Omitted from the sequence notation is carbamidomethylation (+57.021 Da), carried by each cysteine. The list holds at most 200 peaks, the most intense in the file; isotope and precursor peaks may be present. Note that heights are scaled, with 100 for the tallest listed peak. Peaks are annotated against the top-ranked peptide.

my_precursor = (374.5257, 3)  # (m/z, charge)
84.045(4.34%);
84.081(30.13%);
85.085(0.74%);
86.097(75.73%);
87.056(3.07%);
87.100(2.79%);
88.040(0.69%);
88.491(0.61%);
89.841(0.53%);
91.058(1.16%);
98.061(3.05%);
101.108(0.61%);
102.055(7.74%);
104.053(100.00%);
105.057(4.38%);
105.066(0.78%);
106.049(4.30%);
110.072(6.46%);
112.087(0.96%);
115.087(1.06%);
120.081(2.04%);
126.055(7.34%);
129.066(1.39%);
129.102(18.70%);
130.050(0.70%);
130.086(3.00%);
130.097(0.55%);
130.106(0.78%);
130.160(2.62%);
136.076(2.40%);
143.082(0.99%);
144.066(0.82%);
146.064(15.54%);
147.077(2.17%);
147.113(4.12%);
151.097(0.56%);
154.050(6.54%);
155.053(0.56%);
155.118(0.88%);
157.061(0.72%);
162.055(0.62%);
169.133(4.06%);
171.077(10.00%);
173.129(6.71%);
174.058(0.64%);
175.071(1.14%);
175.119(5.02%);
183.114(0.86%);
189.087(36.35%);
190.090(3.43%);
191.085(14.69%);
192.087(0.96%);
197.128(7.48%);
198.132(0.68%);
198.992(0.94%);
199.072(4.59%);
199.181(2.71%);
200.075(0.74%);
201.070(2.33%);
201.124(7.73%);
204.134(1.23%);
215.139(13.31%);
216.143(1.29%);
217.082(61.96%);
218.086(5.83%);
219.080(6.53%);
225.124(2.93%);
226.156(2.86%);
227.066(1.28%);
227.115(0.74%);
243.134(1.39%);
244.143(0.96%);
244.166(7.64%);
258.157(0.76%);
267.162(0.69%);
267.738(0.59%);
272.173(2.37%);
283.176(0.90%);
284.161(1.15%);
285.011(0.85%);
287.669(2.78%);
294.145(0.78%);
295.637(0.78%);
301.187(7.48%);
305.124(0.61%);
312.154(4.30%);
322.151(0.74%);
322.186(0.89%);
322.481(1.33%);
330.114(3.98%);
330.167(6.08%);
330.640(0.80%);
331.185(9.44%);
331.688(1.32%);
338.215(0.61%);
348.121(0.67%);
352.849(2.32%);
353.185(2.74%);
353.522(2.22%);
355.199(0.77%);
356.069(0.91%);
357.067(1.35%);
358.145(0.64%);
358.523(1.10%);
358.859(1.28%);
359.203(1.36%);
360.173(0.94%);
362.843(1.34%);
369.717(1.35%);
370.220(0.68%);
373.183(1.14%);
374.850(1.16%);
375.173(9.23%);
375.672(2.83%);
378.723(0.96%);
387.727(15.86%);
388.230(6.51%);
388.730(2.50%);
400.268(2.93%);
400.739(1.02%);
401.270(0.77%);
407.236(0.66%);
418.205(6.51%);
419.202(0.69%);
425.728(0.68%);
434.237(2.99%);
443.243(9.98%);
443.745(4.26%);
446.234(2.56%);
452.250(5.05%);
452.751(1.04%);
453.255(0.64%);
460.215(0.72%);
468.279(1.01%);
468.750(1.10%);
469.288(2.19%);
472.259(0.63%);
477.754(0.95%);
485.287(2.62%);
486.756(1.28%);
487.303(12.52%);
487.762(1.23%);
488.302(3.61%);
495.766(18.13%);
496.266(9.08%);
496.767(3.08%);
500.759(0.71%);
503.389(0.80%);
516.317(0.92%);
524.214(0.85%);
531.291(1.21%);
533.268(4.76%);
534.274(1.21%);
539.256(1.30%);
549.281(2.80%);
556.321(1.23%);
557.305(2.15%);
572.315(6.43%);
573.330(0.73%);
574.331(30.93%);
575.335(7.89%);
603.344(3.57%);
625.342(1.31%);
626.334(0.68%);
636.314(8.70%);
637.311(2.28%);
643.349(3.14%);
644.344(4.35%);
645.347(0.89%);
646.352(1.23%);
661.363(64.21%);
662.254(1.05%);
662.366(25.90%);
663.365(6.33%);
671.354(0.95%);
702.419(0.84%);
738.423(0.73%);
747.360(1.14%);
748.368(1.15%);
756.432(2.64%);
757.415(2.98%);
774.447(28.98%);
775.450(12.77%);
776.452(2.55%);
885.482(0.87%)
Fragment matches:
ion	m/z
y1 +K	147.11
y2 +P	244.17
y3 +R	400.27
y4 +S	487.30
y5 +S	574.33
y5++	287.67
y6 +S	661.36
y6++	331.19
y7 +L	774.45
y7++	387.73
y8++ +E	452.25
y9++ +S	495.77
b2 +MS	219.08
b3 +E	348.12
y1-H2O	129.10
y1-NH3	130.09
y4-H2O	469.29
y5-H2O	556.32
y5-NH3	557.31
y6-H2O	643.35
y7-H2O	756.43
y7-NH3	757.42
y7-H2O++	378.72
y8-H2O	885.48
y8-H2O++	443.24
y9-H2O++	486.76
b2-H2O	201.07
b3-H2O	330.11
a2	191.09
internal-SS-CO	147.08
internal-SS-H2O	157.06
internal-LS-CO	173.13
internal-SS	175.07
internal-LS-H2O	183.11
internal-SE-CO	189.09
internal-SE-H2O	199.07
internal-LS	201.12
internal-EL-CO	215.14
internal-SE	217.08
internal-EL-H2O	225.12
internal-EL	243.13
internal-SR	244.14
internal-SEL-H2O	312.15
internal-SEL	330.17
internal-SSSR	418.21
imm E-H2O	84.05
imm K-NH3	84.08
imm L/I	86.10
imm K	101.11
imm E	102.06
imm M	104.05
imm R-NH3	112.09
imm K-NH3 isotope	85.09
imm L/I isotope	87.10
imm M isotope	105.06
internal-SE-CO isotope	190.09
a2 isotope	192.09
internal-SE-H2O isotope	200.08
internal-EL-CO isotope	216.14
internal-SE isotope	218.09
y6++ isotope	331.69
y7++ isotope	388.23
y7++ 2nd isotope	388.73
y3 isotope	401.27
y8-H2O++ isotope	443.75
y8++ isotope	452.75
y8++ 2nd isotope	453.26
y4 isotope	488.30
y9++ isotope	496.27
y9++ 2nd isotope	496.77
y5 isotope	575.34
y6 isotope	662.37
y6 2nd isotope	663.37
y7 isotope	775.45
y7 2nd isotope	776.45
First choice: MSELSSSRPK 99%
Modified residues: none | Monoisotopic mass: 1120.5547 Da | Precursor error: +0.5 ppm | Intensity explained: 77% | Bond coverage: 9 of 9 | Taxon: Homo sapiens | Precursor neutral mass: 1120.555 Da
Another precursor seems to contribute: KPPEKLPVSSKPGK [z=4] - y2 204.13, b2 226.16, y3 301.19, y5 516.32, y6 603.34, y7 702.42

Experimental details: Origin (species): Homo sapiens. Conditions of this sample: treatment: SP1 motif DNA; method: label-free. Enzymatic digestion was performed using trypsin. Fragmentation technique: HCD.